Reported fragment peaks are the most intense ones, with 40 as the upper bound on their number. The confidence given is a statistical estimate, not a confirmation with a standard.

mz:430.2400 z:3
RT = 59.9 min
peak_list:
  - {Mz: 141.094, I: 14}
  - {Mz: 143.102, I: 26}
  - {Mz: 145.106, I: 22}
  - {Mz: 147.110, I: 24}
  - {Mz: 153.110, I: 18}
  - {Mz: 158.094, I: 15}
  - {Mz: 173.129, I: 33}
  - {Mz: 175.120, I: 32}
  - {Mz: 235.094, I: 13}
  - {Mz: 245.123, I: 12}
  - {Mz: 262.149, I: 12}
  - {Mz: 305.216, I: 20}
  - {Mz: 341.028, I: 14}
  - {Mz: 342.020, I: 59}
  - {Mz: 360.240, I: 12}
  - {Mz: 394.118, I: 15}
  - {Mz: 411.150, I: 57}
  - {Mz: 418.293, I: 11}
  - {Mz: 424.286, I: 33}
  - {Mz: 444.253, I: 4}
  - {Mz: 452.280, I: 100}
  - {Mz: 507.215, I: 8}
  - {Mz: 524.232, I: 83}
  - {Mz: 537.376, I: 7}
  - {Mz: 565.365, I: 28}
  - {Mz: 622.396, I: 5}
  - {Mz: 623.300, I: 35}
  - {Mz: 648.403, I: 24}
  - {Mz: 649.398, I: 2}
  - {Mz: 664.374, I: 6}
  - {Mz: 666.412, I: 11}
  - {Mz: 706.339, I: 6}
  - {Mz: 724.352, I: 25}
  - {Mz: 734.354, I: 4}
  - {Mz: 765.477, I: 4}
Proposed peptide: (itraq8)-FLTVLC(mmts)SR
How sure: 0.99
Lower-ranked matches: none found
Mods: an iTRAQ 8-plex tag on the N-terminus and methylthio (MMTS) blocking on C6 | Molecular formula: C50[13C]7H97N14[15N]O14S2 | Calculated mass: 1287.6986 Da | Precursor mass error: -0.3 ppm | Backbone bonds with an ion: 7 of 7 | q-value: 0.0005 | Organism: Homo sapiens | Measured neutral mass: 1287.698 Da | Residues whose order the peaks leave open: none
Fragment assignments: 452.280 (b1); 524.232 (y4); 411.150 (y3); 623.300 (y5); 424.286 (a1); 175.120 (y1); 565.365 (b2); 724.352 (y6); 648.403 (b3-18); 158.094 (y1-17); 394.118 (y3-17); 245.123 (y2-17); 262.149 (y2); 666.412 (b3); 507.215 (y4-17); 537.376 (a2); 706.339 (y6-18); 765.477 (b4)

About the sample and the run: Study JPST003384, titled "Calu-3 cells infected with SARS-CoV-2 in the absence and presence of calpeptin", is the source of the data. Taxonomy: Homo sapiens. The proteins were cleaved with trypsin. Acquired on TripleTOF 5600.